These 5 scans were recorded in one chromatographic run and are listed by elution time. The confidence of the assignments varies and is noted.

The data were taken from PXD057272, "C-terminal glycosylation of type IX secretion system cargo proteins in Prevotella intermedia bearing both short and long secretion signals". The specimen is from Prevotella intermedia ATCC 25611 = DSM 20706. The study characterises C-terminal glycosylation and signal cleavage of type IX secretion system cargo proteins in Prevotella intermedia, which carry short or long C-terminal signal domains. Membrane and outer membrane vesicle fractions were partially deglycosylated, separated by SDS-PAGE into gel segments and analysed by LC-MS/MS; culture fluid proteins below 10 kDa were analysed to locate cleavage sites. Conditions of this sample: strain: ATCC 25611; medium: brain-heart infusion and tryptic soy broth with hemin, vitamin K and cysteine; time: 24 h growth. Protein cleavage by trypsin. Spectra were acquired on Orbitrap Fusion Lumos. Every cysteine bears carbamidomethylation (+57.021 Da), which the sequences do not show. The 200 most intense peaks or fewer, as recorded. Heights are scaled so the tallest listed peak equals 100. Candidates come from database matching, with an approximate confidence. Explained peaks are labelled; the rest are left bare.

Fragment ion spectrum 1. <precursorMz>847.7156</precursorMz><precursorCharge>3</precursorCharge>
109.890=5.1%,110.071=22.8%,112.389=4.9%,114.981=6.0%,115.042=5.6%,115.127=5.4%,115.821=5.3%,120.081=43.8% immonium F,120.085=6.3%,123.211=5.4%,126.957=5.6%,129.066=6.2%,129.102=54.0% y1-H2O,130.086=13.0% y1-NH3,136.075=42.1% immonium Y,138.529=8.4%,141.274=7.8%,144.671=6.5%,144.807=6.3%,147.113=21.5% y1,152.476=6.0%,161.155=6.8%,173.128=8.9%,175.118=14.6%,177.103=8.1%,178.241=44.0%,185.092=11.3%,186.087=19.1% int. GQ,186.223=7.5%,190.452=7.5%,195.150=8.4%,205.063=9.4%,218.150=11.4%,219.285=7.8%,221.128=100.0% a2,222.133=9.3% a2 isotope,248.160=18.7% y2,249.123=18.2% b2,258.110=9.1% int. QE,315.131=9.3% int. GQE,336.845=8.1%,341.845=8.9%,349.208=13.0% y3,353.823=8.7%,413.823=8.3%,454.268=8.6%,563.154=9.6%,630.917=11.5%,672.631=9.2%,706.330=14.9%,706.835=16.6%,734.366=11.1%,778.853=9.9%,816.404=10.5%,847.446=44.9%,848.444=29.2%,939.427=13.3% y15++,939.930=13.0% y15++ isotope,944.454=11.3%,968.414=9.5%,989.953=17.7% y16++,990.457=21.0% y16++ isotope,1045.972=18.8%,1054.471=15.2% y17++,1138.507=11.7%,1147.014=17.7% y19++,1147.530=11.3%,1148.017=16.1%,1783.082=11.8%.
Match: TFGQETGYTWDNRPM[Dioxidation]FTQTTK (20%) or TFGQETGYTW[Dioxidation]DNRPMFTQTTK (15%) or something else (65%)

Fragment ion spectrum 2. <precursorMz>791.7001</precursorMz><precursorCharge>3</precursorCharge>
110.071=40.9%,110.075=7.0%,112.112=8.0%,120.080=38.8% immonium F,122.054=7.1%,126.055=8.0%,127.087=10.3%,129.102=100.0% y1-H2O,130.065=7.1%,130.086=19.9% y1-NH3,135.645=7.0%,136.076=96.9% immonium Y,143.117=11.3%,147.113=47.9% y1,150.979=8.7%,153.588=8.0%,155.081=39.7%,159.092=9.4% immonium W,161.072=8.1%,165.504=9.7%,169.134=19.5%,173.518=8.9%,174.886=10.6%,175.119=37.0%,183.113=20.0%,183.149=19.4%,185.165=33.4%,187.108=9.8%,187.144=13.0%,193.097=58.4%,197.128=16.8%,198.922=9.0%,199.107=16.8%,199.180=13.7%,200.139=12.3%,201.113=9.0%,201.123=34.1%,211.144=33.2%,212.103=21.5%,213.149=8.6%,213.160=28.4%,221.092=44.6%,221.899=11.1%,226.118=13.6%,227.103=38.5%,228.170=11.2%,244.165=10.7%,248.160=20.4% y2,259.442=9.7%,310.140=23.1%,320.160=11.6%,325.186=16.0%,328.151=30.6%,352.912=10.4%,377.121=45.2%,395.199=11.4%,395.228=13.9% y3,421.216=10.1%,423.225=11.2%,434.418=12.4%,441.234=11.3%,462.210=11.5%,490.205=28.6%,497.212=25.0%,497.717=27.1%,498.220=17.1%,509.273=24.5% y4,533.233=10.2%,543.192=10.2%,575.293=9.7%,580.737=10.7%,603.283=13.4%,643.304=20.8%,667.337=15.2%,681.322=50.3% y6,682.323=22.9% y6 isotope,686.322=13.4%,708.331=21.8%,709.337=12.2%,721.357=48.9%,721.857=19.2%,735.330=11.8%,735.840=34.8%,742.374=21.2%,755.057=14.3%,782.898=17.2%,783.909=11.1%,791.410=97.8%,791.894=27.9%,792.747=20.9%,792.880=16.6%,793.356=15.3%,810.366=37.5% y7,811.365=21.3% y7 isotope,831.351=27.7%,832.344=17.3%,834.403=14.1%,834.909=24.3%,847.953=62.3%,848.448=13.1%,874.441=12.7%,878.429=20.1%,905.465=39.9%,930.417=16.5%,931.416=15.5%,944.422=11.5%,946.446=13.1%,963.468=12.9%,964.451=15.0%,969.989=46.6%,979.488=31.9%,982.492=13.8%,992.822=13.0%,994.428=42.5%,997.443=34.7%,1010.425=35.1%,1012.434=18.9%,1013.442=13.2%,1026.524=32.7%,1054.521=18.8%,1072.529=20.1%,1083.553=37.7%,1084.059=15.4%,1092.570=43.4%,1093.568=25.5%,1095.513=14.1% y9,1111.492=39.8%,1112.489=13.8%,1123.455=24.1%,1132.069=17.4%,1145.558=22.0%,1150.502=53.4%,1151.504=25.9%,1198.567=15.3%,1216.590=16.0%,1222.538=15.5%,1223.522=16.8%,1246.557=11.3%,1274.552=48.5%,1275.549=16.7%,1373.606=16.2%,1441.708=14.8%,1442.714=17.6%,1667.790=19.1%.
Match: AYVSDVKGDN[Deamidated]DLVWEGDNFTK (90%)

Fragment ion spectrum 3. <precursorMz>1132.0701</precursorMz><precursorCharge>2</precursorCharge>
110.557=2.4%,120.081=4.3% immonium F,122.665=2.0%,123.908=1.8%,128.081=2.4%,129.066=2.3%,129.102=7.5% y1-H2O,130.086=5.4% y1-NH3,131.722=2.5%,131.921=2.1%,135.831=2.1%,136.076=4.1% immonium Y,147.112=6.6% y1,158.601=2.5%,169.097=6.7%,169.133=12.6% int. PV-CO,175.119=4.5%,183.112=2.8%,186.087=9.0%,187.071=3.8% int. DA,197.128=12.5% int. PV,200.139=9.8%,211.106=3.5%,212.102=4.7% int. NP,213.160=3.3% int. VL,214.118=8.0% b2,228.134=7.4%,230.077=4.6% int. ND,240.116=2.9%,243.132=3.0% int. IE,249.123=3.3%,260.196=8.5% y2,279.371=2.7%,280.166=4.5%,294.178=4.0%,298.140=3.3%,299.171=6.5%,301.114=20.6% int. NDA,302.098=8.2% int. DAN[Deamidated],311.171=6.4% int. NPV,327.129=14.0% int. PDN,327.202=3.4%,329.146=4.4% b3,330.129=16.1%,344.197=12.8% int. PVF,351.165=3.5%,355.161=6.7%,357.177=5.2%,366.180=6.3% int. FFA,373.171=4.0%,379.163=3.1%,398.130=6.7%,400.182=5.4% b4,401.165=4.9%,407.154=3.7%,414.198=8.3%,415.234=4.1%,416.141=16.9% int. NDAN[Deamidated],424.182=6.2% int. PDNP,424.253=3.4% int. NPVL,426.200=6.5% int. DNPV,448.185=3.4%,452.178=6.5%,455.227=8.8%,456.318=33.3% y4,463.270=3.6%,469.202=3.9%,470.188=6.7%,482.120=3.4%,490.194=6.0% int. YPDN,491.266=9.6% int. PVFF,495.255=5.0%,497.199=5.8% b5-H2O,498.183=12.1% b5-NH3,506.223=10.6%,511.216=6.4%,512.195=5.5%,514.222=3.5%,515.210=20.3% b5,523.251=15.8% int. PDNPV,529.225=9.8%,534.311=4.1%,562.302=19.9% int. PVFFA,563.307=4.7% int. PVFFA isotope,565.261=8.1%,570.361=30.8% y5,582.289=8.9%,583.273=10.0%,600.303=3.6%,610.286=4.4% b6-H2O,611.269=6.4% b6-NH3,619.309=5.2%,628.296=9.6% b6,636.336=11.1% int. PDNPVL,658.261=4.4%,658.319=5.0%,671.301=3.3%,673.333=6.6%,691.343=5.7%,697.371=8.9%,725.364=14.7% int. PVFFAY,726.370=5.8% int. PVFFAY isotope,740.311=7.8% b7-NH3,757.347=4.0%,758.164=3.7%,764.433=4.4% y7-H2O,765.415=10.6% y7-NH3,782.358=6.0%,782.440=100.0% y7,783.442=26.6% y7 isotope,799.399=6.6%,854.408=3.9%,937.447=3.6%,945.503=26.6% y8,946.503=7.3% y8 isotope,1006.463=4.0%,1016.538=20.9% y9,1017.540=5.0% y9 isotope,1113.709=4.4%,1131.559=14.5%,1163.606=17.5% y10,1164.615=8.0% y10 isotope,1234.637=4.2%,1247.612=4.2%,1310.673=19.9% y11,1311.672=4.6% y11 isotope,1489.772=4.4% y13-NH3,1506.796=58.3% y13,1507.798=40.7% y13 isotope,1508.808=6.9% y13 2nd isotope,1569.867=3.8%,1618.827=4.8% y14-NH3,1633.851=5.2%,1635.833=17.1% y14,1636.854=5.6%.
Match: VNDAN[Deamidated]IEPVFFAYPDNPVLK (50%) or VN[Deamidated]DANIEPVFFAYPDNPVLK (40%)

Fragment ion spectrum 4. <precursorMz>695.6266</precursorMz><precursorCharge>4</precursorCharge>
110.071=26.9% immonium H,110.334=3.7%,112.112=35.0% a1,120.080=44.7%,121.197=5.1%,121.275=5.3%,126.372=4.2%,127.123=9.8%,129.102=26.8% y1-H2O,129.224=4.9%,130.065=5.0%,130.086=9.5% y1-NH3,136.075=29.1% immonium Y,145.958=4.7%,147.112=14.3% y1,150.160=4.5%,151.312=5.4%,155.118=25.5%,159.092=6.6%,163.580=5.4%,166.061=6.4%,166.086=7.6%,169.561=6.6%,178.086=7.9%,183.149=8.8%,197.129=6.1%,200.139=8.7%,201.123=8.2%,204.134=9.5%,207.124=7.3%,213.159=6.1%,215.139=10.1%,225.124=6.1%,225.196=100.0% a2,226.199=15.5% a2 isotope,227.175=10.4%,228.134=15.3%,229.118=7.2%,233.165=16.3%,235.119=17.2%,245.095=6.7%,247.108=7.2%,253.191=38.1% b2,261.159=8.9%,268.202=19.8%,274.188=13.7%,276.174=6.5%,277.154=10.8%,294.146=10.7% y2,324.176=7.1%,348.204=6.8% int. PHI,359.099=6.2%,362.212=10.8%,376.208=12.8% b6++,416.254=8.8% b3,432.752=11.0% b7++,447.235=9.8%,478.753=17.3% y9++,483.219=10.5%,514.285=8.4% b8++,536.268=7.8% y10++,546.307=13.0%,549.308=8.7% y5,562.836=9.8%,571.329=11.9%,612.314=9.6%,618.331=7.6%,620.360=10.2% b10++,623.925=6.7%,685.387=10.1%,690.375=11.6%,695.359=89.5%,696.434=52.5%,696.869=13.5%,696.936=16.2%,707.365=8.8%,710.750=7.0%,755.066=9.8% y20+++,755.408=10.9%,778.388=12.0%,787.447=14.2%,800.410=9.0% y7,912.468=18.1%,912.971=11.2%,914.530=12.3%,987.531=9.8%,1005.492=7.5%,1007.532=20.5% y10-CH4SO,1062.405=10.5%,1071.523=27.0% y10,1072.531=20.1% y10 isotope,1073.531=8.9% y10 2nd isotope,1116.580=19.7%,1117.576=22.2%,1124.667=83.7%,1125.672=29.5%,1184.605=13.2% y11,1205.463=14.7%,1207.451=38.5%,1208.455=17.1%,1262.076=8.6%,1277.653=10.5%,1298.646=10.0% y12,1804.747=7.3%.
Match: [Delta:H(2)C(2)]-LIYTPHIYLVELNIDGVNHAAIM[Oxidation]K (80%) or something else (20%)

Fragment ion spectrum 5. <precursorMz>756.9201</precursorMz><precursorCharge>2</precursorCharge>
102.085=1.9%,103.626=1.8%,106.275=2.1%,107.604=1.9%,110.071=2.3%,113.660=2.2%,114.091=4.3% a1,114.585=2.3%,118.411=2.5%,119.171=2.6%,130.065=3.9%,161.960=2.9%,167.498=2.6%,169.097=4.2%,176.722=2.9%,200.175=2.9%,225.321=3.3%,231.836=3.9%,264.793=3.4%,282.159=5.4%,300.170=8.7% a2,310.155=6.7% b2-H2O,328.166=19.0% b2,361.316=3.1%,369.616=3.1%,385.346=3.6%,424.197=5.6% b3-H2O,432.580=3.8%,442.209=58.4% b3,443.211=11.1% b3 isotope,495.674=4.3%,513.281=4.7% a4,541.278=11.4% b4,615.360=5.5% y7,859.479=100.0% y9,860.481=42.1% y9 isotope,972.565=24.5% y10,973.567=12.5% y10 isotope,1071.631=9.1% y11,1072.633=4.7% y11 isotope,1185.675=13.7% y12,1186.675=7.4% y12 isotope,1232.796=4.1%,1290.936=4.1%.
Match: [Acetyl]-VWNVIPFVGAGVGR (35%) or something else (65%)